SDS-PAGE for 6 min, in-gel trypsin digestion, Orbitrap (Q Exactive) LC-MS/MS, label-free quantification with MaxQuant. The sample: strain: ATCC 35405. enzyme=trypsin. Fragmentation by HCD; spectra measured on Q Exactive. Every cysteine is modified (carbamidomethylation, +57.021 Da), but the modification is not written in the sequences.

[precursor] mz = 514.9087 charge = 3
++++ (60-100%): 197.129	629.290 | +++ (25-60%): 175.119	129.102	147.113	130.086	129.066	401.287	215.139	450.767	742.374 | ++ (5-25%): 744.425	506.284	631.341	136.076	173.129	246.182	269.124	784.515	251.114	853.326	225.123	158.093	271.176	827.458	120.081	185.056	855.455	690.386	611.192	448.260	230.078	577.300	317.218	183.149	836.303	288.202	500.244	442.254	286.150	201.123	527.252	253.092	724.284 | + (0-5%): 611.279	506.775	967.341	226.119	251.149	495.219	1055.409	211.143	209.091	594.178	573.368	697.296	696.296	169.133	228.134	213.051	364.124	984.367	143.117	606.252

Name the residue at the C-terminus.
Lysine (K)

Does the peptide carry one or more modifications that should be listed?
Negative.

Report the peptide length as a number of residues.
13 residues long.

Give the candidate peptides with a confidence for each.
EIDNEDHLEMAVK 99%

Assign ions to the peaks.
129.102	y1-H2O+
130.086	y1-NH3+
147.113	y1+
215.139	a2+
225.123	b2-H2O+
246.182	y2+
317.218	y3+
448.260	y4+
495.219	int(EDHL)
527.252	y9-H2O++
577.300	y5+
690.386	y6+
836.303	b7-NH3+
853.326	b7+

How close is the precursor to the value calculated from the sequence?
The calculated value is m/z 514.9083, and the resulting error is +0.7 ppm.